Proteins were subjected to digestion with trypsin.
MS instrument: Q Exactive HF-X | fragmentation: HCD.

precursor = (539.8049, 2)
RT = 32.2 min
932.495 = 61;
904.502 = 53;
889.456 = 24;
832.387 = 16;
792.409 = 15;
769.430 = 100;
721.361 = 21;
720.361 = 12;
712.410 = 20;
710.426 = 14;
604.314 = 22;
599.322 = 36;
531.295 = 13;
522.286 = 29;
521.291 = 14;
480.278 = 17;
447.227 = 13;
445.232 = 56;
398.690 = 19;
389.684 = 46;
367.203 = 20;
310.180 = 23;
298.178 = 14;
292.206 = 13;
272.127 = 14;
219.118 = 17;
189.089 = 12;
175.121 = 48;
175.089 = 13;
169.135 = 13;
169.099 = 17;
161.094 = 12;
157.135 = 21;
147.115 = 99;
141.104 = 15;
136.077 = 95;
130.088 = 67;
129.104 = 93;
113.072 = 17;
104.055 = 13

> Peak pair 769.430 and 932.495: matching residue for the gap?
The gap equals 163.065 and corresponds to tyrosine (Y), which has a residue mass of 163.063.

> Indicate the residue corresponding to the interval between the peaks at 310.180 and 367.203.
They sit 57.023 apart, and that matches glycine (G) (residue mass 57.021).

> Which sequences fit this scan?
AIREELGYK, probability 99%

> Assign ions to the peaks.
| m/z | ion |
|---|---|
| 129.104 | y_1-H2O |
| 130.088 | y_1-NH3 |
| 136.077 | Y immonium |
| 147.115 | y_1 |
| 157.135 | a_2 |
| 310.180 | y_2 |
| 367.203 | y_3 |
| 531.295 | parent-NH3++ |
| 599.322 | b_5 |
| 712.410 | b_6 |
| 720.361 | y_6-H2O |
| 769.430 | b_7 |
| 904.502 | a_8 |
| 932.495 | b_8 |

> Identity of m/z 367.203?
The peak at m/z 367.203 comes from y_3, that is, the last 3 residues (GYK), charge 1+.

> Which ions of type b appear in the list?
b5, b6, b7 and b8.